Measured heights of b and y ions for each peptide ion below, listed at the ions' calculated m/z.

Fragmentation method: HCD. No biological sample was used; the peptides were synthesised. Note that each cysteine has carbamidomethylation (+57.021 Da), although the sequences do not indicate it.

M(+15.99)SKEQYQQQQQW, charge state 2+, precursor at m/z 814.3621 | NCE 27
	peak 205.097 / 37 (y1)
	peak 235.075 / 19 (b2)
	peak 333.156 / 88 (y2)
	peak 461.214 / 28 (y3)
	peak 492.212 / 33 (b4)
	peak 584.259 / 56 (b9^2)
	peak 589.273 / 19 (y4)
	peak 620.271 / 64 (b5)
	peak 648.288 / 72 (b10^2)
	peak 712.317 / 63 (b11^2)
	peak 783.334 / 83 (b6)
	peak 845.390 / 23 (y6)
	peak 911.393 / 100 (b7)
	peak 1039.451 / 75 (b8)
	peak 1167.510 / 90 (b9)
	peak 1295.568 / 96 (b10)

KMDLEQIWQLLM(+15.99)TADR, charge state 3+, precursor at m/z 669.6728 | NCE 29
	peak 175.119 / 17 (y1)
	peak 260.143 / 1 (b2)
	peak 290.146 / 9 (y2)
	peak 305.137 / 4 (y5^2)
	peak 361.183 / 13 (y3)
	peak 361.679 / 13 (y6^2)
	peak 373.181 / 4 (b6^2)
	peak 375.170 / 3 (b3)
	peak 418.221 / 7 (y7^2)
	peak 429.723 / 3 (b7^2)
	peak 462.231 / 36 (y4)
	peak 482.250 / 3 (y8^2)
	peak 488.254 / 8 (b4)
	peak 522.763 / 16 (b8^2)
	peak 575.290 / 5 (y9^2)
	peak 586.792 / 15 (b9^2)
	peak 609.266 / 74 (y5)
	peak 617.296 / 15 (b5)
	peak 643.334 / 12 (b10^2)
	peak 699.876 / 2 (b11^2)
	peak 722.350 / 75 (y6)
	peak 745.355 / 37 (b6)
	peak 773.394 / 4 (b12^2)
	peak 835.434 / 65 (y7)
	peak 858.439 / 100 (b7)
	peak 859.436 / 41 (b14^2)
	peak 874.438 / 1 (y14^2)
	peak 963.493 / 42 (y8)
	peak 1044.518 / 25 (b8)
	peak 1149.572 / 12 (y9)
	peak 1172.577 / 25 (b9)
	peak 1285.661 / 12 (b10)
	peak 1398.745 / 1 (b11)

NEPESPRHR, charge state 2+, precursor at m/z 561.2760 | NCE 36
	peak 175.119 / 41 (y1)
	peak 244.093 / 10 (b2)
	peak 283.169 / 2 (y4^2)
	peak 312.178 / 11 (y2)
	peak 326.686 / 23 (y5^2)
	peak 341.146 / 2 (b3)
	peak 439.733 / 100 (y7^2)
	peak 504.254 / 6 (y8^2)
	peak 565.332 / 4 (y4)
	peak 652.364 / 7 (y5)
	peak 781.406 / 3 (y6)
	peak 810.374 / 9 (b7)
	peak 878.459 / 22 (y7)
	peak 947.433 / 11 (b8)

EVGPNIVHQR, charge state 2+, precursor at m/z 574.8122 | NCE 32
	peak 175.119 / 21 (y1)
	peak 229.118 / 7 (b2)
	peak 303.178 / 24 (y2)
	peak 326.698 / 2 (y5^2)
	peak 383.720 / 3 (y6^2)
	peak 423.727 / 4 (b8^2)
	peak 432.246 / 49 (y7^2)
	peak 440.236 / 61 (y3)
	peak 460.757 / 100 (y8^2)
	peak 510.291 / 8 (y9^2)
	peak 539.305 / 77 (y4)
	peak 610.320 / 2 (b6)
	peak 652.389 / 29 (y5)
	peak 766.432 / 22 (y6)
	peak 846.447 / 3 (b8)
	peak 863.485 / 21 (y7)
	peak 920.506 / 63 (y8)